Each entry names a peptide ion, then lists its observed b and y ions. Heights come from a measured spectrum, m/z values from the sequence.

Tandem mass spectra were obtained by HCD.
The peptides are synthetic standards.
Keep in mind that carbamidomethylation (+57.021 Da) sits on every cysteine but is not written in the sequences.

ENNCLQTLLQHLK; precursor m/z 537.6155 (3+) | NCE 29
147.113 [29] [y1+]
260.197 [11] [y2+]
319.703 [28] [y5++]
376.245 [11] [y6++]
397.256 [36] [y3+]
426.769 [35] [y7++]
490.798 [26] [y8++]
518.166 [11] [b4+]
525.314 [40] [y4+]
547.340 [34] [y9++]
627.355 [46] [y10++]
638.398 [100] [y5+]
684.377 [38] [y11++]
751.482 [41] [y6+]
852.530 [75] [y7+]
980.589 [22] [y8+]

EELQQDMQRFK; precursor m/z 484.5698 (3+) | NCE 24
147.113 [2] [y1+]
259.092 [7] [b2+]
289.674 [2] [y4++]
294.181 [1] [y2+]
355.194 [11] [y5++]
412.708 [29] [y6++]
450.282 [2] [y3+]
476.737 [97] [y7++]
540.766 [100] [y8++]
578.341 [4] [y4+]
597.308 [92] [y9++]
661.830 [8] [y10++]
709.381 [3] [y5+]
824.408 [3] [y6+]
952.467 [2] [y7+]

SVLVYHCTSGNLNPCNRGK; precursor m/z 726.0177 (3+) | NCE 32
147.113 [7] [y1+]
187.108 [24] [b2+]
300.192 [27] [b3+]
366.185 [43] [y6++]
399.260 [6] [b4+]
474.278 [6] [y4+]
634.309 [12] [y5+]
666.324 [6] [b12++]
731.362 [100] [y6+]
807.865 [23] [y14++]
845.405 [32] [y7+]
889.396 [17] [y15++]
938.931 [11] [y16++]
986.959 [7] [b17++]
995.473 [12] [y17++]
1104.514 [6] [b10+]
1216.585 [6] [y11+]
1218.557 [29] [b11+]
1317.633 [6] [y12+]
1445.684 [5] [b13+]
1477.663 [8] [y13+]

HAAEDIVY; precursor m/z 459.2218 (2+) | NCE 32
182.081 [66] [y1+]
209.103 [33] [b2+]
280.140 [9] [b3+]
281.150 [10] [y2+]
409.183 [11] [b4+]
509.261 [1] [y4+]
524.210 [100] [b5+]
637.294 [72] [b6+]
638.303 [20] [y5+]
736.362 [8] [b7+]

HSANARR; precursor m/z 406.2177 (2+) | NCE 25
175.119 [100] [y1+]
225.098 [60] [b2+]
294.172 [3] [y5++]
296.135 [4] [b3+]
319.162 [10] [b6++]
337.688 [35] [y6++]
402.257 [10] [y3+]
410.178 [4] [b4+]
481.215 [8] [b5+]
516.300 [15] [y4+]
587.337 [53] [y5+]
637.316 [72] [b6+]
674.369 [75] [y6+]

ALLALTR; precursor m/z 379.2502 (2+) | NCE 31
175.119 [15] [y1+]
185.128 [35] [b2+]
276.167 [6] [y2+]
298.213 [5] [b3+]
389.251 [27] [y3+]
460.288 [67] [y4+]
573.372 [100] [y5+]
686.456 [3] [y6+]

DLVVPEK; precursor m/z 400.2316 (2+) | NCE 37
147.113 [25] [y1+]
229.118 [18] [b2+]
276.155 [18] [y2+]
328.187 [2] [b3+]
373.208 [100] [y3+]
472.277 [12] [y4+]
571.345 [3] [y5+]

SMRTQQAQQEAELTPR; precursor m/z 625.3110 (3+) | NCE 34
175.119 [22] [y1+]
219.080 [6] [b2+]
272.172 [36] [y2+]
302.647 [10] [b5++]
366.677 [19] [b6++]
373.219 [34] [y3+]
375.181 [12] [b3+]
402.195 [17] [b7++]
466.224 [12] [b8++]
476.229 [9] [b4+]
486.303 [57] [y4+]
530.254 [7] [b9++]
594.775 [15] [b10++]
604.287 [41] [b5+]
615.346 [54] [y5+]
630.294 [5] [b11++]
686.383 [100] [y6+]
732.346 [55] [b6+]
803.383 [66] [b7+]
815.426 [77] [y7+]
828.427 [4] [y14++]
931.441 [49] [b8+]
943.484 [62] [y8+]
1059.500 [10] [b9+]
1071.543 [19] [y9+]
1142.580 [6] [y10+]
1188.543 [5] [b10+]